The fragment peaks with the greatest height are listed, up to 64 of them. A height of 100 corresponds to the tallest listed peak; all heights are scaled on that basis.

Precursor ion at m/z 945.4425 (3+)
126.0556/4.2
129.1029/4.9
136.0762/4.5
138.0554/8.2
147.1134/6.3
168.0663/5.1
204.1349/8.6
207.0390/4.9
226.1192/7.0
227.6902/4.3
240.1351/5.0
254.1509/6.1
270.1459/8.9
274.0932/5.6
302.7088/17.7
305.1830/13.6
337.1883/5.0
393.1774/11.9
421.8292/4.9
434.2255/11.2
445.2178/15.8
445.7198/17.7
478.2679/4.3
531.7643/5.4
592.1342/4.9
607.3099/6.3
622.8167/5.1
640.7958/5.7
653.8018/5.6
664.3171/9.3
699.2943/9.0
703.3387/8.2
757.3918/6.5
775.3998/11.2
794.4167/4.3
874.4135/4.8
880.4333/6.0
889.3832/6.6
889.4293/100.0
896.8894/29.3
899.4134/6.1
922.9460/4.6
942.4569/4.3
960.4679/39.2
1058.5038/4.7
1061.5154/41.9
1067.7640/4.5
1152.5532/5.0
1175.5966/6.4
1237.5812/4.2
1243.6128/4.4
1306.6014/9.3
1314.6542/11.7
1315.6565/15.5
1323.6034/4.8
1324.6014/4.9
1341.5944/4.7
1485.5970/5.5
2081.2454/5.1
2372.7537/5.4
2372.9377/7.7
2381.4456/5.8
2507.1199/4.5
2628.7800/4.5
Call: LSSFATSVAEDQSVAS(ph)LTAPQTEETGK [90%]
Modifications: phosphorylation on S16 | Elemental formula: C116H189N30O50P | Theoretical neutral mass: 2833.2906 Da | Matched intensity: 58% | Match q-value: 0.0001 | Protein's organism: Homo sapiens | Observed mass: 2833.306 Da
Matched peaks:
mz,ion
129.1029,y1-H2O+
147.1134,y1+
204.1349,y2+
226.1192,internal-PQ
270.1459,b3-H2O+
305.1830,y3+
393.1774,internal-SSFA
434.2255,y4+
445.2178,y8++
445.7198,y8++ iso1
607.3099,b6+
664.3171,y6+
775.3998,b8-H2O+
889.4293,y8+
942.4569,y9-H2O+
960.4679,y9+
1061.5154,y10+
1243.6128,y12-H3PO4+
1314.6542,y13-H3PO4+
1315.6565,y13-H3PO4+ iso1
1323.6034,b13+
1324.6014,b13+ iso1
1341.5944,y12+

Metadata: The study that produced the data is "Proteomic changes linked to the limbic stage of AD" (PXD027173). Sample species: Homo sapiens. Cryostat sections lysed in SDS/DTT, alkylated, ethanol precipitated; lysines chemically acetylated with NAS-d3 for global/acetylome, or Fe(III)-IMAC phosphopeptide enrichment; tryptic digestion; nanoLC C18 on Q Exactive HF-X, top20 or top15 DDA. Conditions of this sample: material: brain tissue, perirhinal cortex; clinical group: Alzheimer's disease (Braak stage III-IV); extract: Fe(III)-IMAC phosphopeptide enrichment. Enzymatic digestion was performed using trypsin. Frag. method: HCD.